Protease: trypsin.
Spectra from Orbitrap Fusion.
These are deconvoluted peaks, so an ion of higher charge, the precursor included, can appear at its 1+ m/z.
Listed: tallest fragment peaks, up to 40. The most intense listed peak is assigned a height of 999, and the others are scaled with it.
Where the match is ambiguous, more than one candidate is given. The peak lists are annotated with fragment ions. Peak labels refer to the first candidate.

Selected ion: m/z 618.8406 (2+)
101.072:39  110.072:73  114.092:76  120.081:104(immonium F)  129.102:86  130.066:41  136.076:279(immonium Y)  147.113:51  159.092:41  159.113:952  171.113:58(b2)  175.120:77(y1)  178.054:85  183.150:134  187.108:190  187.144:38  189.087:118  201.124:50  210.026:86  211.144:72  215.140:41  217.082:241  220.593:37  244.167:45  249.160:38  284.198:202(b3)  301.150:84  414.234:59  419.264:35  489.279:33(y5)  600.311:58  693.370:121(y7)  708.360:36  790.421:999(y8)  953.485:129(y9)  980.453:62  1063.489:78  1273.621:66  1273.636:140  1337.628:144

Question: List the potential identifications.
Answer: {"LGIYPGFGGTVR": "firm"}

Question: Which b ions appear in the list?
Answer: b2 and b3.

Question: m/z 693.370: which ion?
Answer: Peak at m/z 693.370, assigned y7: the last 7 residues (GFGGTVR), charge 1+.

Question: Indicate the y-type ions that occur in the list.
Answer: y1, y5, y7, y8 and y9.